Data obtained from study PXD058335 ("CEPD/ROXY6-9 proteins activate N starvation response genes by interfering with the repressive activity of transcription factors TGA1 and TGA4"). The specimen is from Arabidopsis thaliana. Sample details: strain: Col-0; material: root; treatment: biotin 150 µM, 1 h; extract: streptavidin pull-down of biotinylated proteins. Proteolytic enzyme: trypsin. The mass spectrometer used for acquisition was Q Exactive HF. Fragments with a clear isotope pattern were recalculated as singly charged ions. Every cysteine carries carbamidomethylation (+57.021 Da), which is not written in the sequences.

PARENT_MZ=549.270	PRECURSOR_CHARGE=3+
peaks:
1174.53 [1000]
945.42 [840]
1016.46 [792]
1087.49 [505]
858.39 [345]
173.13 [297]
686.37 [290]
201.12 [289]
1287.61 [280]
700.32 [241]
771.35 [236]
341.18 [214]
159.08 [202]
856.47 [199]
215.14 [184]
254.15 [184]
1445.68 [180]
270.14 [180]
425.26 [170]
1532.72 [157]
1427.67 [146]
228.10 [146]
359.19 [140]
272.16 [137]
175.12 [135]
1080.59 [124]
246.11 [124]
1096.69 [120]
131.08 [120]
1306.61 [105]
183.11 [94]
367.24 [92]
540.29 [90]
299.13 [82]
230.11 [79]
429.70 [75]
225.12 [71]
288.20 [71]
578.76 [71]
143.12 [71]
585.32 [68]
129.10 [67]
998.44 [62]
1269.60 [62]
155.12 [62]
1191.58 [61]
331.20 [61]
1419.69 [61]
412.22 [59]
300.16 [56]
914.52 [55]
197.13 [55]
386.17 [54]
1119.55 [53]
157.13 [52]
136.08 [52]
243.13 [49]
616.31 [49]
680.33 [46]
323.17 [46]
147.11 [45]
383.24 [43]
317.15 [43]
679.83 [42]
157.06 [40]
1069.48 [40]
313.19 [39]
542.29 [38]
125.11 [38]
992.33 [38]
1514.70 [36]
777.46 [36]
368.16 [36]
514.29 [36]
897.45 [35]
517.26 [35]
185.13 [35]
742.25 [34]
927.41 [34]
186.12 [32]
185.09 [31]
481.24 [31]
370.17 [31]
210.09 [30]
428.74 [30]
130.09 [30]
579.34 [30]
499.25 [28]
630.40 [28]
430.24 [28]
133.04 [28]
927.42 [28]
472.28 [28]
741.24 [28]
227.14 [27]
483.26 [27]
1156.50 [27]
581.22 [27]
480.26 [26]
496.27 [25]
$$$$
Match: LSSALSAASSACDHIR
Match confidence: 0.99
Calculated mass: 1644.7890 Da; Matched intensity: 71%; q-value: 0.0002; Observed mass: 1644.788 Da; Stretches of unproven order: none
Explained peaks: 131.08 -> internal SA-CO | 133.04 -> Imm-C(cam) | 157.13 -> internal AL-CO | 159.08 -> internal SA | 173.13 -> a2 | 175.12 -> y1 | 183.11 -> b2-H2O | 185.13 -> internal AL | 201.12 -> b2 | 228.10 -> internal SSA-H2O | 230.11 -> internal SAA | 246.11 -> internal SSA | 254.15 -> internal SAL-H2O | 270.14 -> b3-H2O | 272.16 -> internal SAL | 288.20 -> y2 | 317.15 -> internal SAAS | 331.20 -> a4 | 341.18 -> b4-H2O | 359.19 -> b4 | 425.26 -> y3 | 429.70 -> y7^2 | 472.28 -> b5 | 540.29 -> y4 | 578.76 -> y11-H2O^2 | 679.83 -> y13^2 | 700.32 -> y5 | 771.35 -> y6 | 858.39 -> y7 | 927.41 -> y8-H2O | 945.42 -> y8 | 998.44 -> y9-H2O | 1016.46 -> y9 | 1069.48 -> y10-H2O | 1087.49 -> y10 | 1174.53 -> y11 | 1269.60 -> y12-H2O | 1287.61 -> y12 | 1427.67 -> y14-H2O | 1445.68 -> y14 | 1514.70 -> y15-H2O | 1532.72 -> y15